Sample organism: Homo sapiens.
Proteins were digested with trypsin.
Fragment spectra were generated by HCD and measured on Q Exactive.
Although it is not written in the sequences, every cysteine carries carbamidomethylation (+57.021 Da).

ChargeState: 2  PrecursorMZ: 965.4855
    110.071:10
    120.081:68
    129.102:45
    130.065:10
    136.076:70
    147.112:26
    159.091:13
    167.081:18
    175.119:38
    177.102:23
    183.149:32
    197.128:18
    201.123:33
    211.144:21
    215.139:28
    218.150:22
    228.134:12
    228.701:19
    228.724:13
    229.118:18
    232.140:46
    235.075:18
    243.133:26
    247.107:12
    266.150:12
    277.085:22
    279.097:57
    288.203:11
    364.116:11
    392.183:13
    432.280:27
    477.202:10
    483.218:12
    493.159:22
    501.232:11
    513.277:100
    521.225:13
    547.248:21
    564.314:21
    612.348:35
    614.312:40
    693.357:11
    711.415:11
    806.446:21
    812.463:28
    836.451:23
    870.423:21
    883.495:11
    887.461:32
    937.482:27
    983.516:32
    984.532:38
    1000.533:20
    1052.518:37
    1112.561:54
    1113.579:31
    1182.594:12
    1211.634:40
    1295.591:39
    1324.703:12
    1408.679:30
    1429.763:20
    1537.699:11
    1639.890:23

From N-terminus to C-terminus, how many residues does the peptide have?
16 residues in total.

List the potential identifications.
LSM[Oxidation]EELVEFFQETLAK
Reliability: 90%
Not ruled out: none in contention

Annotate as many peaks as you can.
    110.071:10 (?)
    120.081:68 (imm. F)
    129.102:45 (y1-H2O)
    130.065:10 (?)
    136.076:70 (?)
    147.112:26 (y1)
    159.091:13 (?)
    167.081:18 (?)
    175.119:38 (?)
    177.102:23 (?)
    183.149:32 (?)
    197.128:18 (?)
    201.123:33 (b2)
    211.144:21 (?)
    215.139:28 (?)
    218.150:22 (y2)
    228.134:12 (?)
    228.701:19 (?)
    228.724:13 (?)
    229.118:18 (?)
    232.140:46 (?)
    235.075:18 (?)
    243.133:26 (?)
    247.107:12 (?)
    266.150:12 (?)
    277.085:22 (?)
    279.097:57 (?)
    288.203:11 (?)
    364.116:11 (internal SM[Oxidation]E)
    392.183:13 (?)
    432.280:27 (y4)
    477.202:10 (b4)
    483.218:12 (?)
    493.159:22 (internal SM[Oxidation]EE)
    501.232:11 (?)
    513.277:100 (?)
    521.225:13 (?)
    547.248:21 (?)
    564.314:21 (?)
    612.348:35 (?)
    614.312:40 (?)
    693.357:11 (?)
    711.415:11 (?)
    806.446:21 (?)
    812.463:28 (?)
    836.451:23 (y7)
    870.423:21 (?)
    883.495:11 (?)
    887.461:32 (?)
    937.482:27 (?)
    983.516:32 (y8)
    984.532:38 (?)
    1000.533:20 (?)
    1052.518:37 (?)
    1112.561:54 (y9)
    1113.579:31 (?)
    1182.594:12 (?)
    1211.634:40 (y10)
    1295.591:39 (?)
    1324.703:12 (y11)
    1408.679:30 (?)
    1429.763:20 (?)
    1537.699:11 (?)
    1639.890:23 (?)